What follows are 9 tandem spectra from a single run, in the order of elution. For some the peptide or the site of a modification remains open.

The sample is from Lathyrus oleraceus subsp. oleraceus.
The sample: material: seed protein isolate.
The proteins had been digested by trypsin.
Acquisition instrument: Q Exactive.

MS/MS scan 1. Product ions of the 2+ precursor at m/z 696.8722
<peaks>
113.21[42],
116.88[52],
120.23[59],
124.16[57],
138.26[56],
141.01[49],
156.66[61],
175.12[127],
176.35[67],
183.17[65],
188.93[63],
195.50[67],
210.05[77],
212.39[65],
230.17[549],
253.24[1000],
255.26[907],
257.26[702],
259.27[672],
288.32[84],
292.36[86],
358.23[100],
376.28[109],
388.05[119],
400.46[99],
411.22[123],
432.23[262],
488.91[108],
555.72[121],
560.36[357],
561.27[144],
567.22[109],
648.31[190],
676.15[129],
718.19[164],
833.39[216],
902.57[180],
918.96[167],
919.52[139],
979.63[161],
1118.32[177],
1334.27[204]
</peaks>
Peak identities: y1 +K[TMT6plex] 376.28, y3 +PS 560.36, b2 +[TMT6plex]-SD 432.23, b3 +E 561.27, b4 +S 648.31, b6 +AN 833.39, cleaved tag 230.17
Top hit: [TMT6plex]-SDESANPSK[TMT6plex] - more likely than not, 70%

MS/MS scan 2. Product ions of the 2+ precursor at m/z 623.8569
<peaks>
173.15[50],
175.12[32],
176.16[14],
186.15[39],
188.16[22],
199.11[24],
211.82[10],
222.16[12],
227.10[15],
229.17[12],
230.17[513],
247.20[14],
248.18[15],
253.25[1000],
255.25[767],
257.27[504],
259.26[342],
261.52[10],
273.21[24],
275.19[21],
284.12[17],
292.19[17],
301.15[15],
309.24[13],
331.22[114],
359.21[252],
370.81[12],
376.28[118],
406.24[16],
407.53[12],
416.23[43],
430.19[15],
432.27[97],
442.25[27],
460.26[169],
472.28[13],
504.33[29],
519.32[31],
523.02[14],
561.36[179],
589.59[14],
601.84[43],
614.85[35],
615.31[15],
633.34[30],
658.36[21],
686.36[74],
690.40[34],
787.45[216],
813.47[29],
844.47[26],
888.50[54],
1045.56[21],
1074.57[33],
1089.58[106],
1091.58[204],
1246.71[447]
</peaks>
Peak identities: y1 +K[TMT6plex] 376.28, y2 +Q 504.33, y3 +G 561.36, y4 +E 690.40, y5 +P 787.45, y6 +T 888.50, b1 +[TMT6plex]-E 359.21, b2 +T 460.26, b4 +PE 686.36, b2-H2O 442.25, a1 331.22, a2 432.27, a4 658.36, precursor-H2O 2+ 614.85, precursor 1246.71, int. PEG 284.12, cleaved tag 230.17
Top hit: [TMT6plex]-ETPEGQK[TMT6plex] - highly likely, 90%

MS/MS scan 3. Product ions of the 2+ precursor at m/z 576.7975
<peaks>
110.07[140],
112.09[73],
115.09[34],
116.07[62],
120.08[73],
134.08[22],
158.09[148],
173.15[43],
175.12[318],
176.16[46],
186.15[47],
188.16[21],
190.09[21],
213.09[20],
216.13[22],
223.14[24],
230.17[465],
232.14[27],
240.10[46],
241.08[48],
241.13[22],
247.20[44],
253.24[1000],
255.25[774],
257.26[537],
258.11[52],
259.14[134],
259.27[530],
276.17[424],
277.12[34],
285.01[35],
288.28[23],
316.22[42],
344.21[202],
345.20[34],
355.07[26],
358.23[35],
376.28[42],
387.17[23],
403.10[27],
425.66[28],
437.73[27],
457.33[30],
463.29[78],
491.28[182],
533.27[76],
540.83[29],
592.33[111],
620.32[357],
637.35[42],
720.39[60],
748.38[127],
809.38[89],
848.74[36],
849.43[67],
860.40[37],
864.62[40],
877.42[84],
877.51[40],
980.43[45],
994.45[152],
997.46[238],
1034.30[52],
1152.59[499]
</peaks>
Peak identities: y1 +R 175.12, y2 +T 276.17, y4 +QE 533.27, y6 +FE 809.38, b1 +[TMT6plex]-N 344.21, b2 +F 491.28, b3 +E 620.32, b4 +Q 748.38, b5 +E 877.42, y1-NH3 158.09, y2-NH3 259.14, b5-NH3 860.40, a1 316.22, a2 463.29, a3 592.33, a4 720.39, a5 849.43, precursor 1152.59, immonium R-NH3 112.09, immonium F 120.08, cleaved tag 230.17
Top hit: [TMT6plex]-NFEQETR - highly likely, 85%

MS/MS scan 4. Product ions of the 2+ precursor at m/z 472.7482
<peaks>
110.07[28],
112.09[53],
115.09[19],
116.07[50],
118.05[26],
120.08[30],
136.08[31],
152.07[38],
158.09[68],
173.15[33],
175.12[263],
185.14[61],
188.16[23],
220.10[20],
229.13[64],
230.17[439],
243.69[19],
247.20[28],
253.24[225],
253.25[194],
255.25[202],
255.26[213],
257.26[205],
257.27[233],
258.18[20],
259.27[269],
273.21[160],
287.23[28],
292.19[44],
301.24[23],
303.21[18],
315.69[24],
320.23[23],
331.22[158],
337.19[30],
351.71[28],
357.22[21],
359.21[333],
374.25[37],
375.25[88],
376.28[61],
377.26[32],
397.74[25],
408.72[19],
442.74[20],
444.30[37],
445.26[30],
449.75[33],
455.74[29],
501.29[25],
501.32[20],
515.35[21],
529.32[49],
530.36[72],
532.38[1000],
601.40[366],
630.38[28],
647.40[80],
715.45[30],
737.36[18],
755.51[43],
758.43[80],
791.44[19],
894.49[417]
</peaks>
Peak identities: none
Top hit: unassigned

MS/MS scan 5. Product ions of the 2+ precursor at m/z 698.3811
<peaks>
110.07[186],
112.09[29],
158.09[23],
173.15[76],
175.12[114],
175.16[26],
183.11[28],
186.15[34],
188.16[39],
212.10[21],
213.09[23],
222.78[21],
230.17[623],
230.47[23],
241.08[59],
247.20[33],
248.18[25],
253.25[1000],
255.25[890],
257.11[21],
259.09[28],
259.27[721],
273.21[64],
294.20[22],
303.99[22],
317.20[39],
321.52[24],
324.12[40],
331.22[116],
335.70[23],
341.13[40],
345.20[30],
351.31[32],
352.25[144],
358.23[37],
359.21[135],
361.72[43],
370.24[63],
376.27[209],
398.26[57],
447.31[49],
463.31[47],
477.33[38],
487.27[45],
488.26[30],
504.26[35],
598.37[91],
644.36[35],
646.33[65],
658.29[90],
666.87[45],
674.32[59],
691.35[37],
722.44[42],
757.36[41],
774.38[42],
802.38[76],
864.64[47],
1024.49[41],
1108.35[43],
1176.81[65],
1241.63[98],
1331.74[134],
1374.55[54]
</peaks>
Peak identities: y1 +K[TMT6plex] 376.27, y2 +A 447.31, y4 +QF 722.44, y4 2+ 361.72, b1 +[TMT6plex]-E 359.21, b2 +E 488.26, b4 +GE 674.32, b5 +Q 802.38, a1 331.22, a4 646.33, a5 774.38, cleaved tag 230.17
Top hit: [TMT6plex]-EEGEQFAK[TMT6plex] - more likely than not, 75%

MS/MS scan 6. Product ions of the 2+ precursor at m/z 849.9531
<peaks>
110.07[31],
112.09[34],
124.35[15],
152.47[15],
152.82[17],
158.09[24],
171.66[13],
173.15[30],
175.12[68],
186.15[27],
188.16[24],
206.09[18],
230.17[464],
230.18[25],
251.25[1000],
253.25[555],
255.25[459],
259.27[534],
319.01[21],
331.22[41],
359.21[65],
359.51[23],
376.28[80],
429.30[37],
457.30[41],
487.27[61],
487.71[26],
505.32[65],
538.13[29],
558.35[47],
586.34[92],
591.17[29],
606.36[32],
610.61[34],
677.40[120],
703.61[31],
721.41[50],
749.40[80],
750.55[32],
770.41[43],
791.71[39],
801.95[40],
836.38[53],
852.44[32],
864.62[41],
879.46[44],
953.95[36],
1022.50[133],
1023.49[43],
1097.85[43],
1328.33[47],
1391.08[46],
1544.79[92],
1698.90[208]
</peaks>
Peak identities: none
Top hit: no confident match

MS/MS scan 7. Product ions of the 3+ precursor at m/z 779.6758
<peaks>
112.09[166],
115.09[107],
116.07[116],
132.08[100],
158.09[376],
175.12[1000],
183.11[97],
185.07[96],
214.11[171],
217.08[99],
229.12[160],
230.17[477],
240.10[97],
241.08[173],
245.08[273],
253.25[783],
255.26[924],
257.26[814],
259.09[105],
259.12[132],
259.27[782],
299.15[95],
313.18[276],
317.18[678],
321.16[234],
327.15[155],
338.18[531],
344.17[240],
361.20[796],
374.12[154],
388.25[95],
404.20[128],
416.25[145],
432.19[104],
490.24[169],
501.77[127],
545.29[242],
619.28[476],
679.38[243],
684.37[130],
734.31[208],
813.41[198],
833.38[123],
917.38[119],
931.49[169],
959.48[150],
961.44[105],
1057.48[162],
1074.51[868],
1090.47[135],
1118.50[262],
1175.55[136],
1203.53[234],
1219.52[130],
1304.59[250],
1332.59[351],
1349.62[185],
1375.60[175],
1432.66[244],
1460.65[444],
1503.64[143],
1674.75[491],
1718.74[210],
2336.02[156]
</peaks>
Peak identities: none
Top hit: unidentified

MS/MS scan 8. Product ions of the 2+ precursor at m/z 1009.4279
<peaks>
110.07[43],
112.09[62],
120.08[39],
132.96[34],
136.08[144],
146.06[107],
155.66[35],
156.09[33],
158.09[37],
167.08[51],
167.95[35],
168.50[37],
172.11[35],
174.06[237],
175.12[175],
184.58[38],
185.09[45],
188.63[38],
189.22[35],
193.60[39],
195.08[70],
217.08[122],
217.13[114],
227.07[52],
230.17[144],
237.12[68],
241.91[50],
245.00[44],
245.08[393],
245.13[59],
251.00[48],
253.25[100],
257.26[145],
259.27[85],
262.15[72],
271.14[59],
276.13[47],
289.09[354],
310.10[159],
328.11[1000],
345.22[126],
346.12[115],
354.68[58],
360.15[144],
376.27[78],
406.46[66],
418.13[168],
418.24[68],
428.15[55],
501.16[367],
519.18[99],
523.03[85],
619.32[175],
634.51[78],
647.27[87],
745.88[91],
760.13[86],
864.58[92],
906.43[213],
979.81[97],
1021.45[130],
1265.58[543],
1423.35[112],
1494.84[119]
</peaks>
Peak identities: y1 +R 175.12, y2 +S 262.15, y4 +GV 418.24, y6 +SN 619.32, y9 +SAE 906.43, y10 +D 1021.45, y12 +PF 1265.58, b1 +[Acetyl]-M 174.06, b2 +D 289.09, b3 +E 418.13, b4 +T 519.18, y1-NH3 158.09, y2-NH3 245.13, b4-H2O 501.16, a1 146.06, int. NGV 271.14, int. DET-H2O 328.11, int. DET 346.12, int. PFD 360.15, int. PFDSAE 647.27, immonium R-NH3 112.09, immonium F 120.08, immonium Y 136.08
Top hit: [Acetyl]-MDETYAPFDSAESNGVSR - almost certain, 99%

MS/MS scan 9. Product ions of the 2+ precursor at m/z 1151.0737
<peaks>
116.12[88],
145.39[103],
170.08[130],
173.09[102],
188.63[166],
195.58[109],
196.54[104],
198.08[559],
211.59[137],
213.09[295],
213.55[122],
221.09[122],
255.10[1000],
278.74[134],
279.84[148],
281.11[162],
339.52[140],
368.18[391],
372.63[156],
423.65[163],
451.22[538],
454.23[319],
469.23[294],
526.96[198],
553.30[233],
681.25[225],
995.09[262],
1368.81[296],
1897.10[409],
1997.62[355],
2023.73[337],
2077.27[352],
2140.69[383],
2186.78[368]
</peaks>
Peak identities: none
Top hit: unassigned